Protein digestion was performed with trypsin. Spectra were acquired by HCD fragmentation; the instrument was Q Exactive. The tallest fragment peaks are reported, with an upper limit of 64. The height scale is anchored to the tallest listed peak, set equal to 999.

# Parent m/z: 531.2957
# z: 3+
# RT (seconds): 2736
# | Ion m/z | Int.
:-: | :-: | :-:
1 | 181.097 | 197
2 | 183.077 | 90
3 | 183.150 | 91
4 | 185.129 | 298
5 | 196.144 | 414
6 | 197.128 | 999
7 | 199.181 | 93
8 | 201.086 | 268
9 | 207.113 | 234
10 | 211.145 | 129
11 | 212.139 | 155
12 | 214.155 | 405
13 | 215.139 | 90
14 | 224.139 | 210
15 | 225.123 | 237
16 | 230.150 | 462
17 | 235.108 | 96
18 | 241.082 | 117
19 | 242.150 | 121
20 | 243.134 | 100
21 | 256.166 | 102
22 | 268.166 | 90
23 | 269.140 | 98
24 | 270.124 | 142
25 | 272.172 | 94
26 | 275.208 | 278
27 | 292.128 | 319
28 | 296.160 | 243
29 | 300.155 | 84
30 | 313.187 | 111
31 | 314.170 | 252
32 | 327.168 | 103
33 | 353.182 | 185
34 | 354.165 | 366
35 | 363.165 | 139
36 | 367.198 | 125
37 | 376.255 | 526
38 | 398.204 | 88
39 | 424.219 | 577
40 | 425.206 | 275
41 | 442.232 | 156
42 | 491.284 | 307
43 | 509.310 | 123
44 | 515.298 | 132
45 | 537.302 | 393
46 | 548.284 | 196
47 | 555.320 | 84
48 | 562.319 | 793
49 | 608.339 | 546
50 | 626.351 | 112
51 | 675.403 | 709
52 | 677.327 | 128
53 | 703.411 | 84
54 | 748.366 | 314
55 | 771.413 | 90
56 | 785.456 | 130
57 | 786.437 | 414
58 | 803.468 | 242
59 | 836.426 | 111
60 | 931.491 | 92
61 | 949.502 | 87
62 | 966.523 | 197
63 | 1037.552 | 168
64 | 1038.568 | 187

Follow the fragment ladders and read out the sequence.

Neutral precursor mass: 1590.865 Da, from m/z 531.2957 at charge 3+.

The y ladder begins at 19.018 (water plus a proton) and is read from the C-terminus:
y2 275.208: +256.190 = tentatively K + K
y3 376.255: +101.047 = T
y4 491.284: +115.029 = D
y5 562.319: +71.035 = A
y6 675.403: +113.084 = L/I
y7 803.468: +128.065 = Q
y8 966.523: +163.055 = Y
y9 1037.552: +71.029 = A
Remainder from the last y ion to MH+: 554.32 = residues not identified by this step

b series | from N-terminus | start H+ (1.007):
b2 242.150: +241.143 = a gap, perhaps L/I + Q
b4 442.232: +200.082 = a gap, perhaps A + E
b5 555.320: +113.088 = L/I
b6 626.351: +71.031 = A

That gives [241.143 Da][200.082 Da]LAYQLADT[256.190 Da]; these steps do not settle the rest. Read L as L or I.

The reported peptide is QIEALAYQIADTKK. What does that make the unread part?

241.143 = QI (calculated 241.143)
200.082 = EA (calculated 200.080)
256.190 = KK (calculated 256.190)
The peptide's calculated mass is 1590.862 Da.

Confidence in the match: high, 99%
Peaks accounted for: int(EA-H2O) (183.077); int(AL) (185.129); int(EA) (201.086); int(AY-CO) (207.113); int(TK-H2O) (212.139); a2 (214.155); int(IE-CO) (215.139); b2-H2O (224.139); b2-NH3 (225.123); int(TK) (230.150); int(AY) (235.108); b2 (242.150); int(IE) (243.134); int(ALA) (256.166); y2 (275.208); int(YQ) (292.128); int(IEA-H2O) (296.160); int(IAD) (300.155); int(QIA) (313.187); int(IEA) (314.170); b3-H2O (353.182); b3-NH3 (354.165); int(AYQ) (363.165); y3 (376.255); b4-H2O (424.219); b4-NH3 (425.206); b4 (442.232); y4 (491.284); b5-H2O (537.302); b5 (555.320); y5 (562.319); b6-H2O (608.339); b6 (626.351); y6 (675.403); b7-H2O (771.413); y7-H2O (785.456); y7-NH3 (786.437); y7 (803.468); y8-NH3 (949.502); y8 (966.523); y9 (1037.552)